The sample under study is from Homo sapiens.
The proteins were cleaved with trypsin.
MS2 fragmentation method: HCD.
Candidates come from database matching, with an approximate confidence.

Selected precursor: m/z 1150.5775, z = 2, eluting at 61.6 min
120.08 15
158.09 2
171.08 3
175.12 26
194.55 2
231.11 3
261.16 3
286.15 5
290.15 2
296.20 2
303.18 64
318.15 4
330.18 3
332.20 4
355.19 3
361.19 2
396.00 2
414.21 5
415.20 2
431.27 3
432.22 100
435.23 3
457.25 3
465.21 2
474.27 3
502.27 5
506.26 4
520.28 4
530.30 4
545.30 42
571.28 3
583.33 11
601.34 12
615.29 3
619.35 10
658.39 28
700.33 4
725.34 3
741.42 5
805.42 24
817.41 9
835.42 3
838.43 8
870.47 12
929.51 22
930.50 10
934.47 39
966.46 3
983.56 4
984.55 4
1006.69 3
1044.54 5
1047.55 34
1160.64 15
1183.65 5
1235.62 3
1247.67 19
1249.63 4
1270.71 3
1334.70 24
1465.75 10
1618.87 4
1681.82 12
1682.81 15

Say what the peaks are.
120.08	Imm-F
158.09	y1-17
175.12	y1
286.15	y2-17
303.18	y2
355.19	b4-18
414.21	y3-18
415.20	y3-17
432.22	y3
502.27	b5-18
520.28	b5
545.30	y4
601.34	b6-18
619.35	b6
658.39	y5
741.42	y6-64
805.42	y6
817.41	b8-18
835.42	b8
870.47	y7-64
934.47	y7
966.46	b9
1047.55	y8
1160.64	y9
1247.67	y10
1270.71	y11-64
1334.70	y11
1465.75	y12
1681.82	y14
1682.81	y14 iso1

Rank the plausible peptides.
LASTFVSEMSSLLEM(ox)LLEQR
How sure: secure, 99%

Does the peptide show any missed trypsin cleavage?
Count: 0.